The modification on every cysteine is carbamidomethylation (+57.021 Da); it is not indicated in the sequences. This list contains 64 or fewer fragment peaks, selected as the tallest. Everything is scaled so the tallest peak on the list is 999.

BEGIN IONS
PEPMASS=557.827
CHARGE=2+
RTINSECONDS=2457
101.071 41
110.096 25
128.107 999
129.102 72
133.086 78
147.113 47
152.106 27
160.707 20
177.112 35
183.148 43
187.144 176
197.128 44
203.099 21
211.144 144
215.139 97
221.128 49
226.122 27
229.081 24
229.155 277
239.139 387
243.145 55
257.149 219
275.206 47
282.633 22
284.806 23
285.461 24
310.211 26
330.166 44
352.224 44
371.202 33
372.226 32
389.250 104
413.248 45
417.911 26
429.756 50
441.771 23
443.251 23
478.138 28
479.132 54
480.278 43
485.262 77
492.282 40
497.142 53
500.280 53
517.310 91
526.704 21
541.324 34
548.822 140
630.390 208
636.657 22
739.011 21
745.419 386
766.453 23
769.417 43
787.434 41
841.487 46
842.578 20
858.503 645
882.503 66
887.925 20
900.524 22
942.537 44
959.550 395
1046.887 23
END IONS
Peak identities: 147.113 is y1 +K, 275.206 is y2 +K, 389.250 is y3 +N, 517.310 is y4 +Q, 630.390 is y5 +I, 745.419 is y6 +D, 858.503 is y7 +L, 429.756 is y7(2+), 959.550 is y8 +T, 480.278 is y8(2+), 257.149 is b2 +[Acetyl]-LT, 485.262 is b4 +LD, 129.102 is y1-18, 372.226 is y3-17, 500.280 is y4-17, 239.139 is b2-18, 352.224 is b3-18, 128.107 is a1, 229.155 is a2, 548.822 is parent-18(2+), 187.144 is internal-TL-28, 197.128 is internal-TL-18, 215.139 is internal-TL, 243.145 is internal-NK, 330.166 is internal-TLD, 371.202 is internal-QNK, 443.251 is internal-TLDI, 101.071 is immonium Q
Putative peptide: [Acetyl]-LTLDIQNKK
Estimated confidence: 0.99
Modified residues: acetylation on the N-terminus
Calculated mass: 1113.6394 Da
Bond coverage: 8 of 8
Source protein: Apolipoprotein B-100 (APOB, P04114)
Taxon: Homo sapiens
Measured neutral mass: 1113.639 Da

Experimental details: The analysed material came from Homo sapiens. Proteins were digested with trypsin. The spectra were recorded with HCD fragmentation.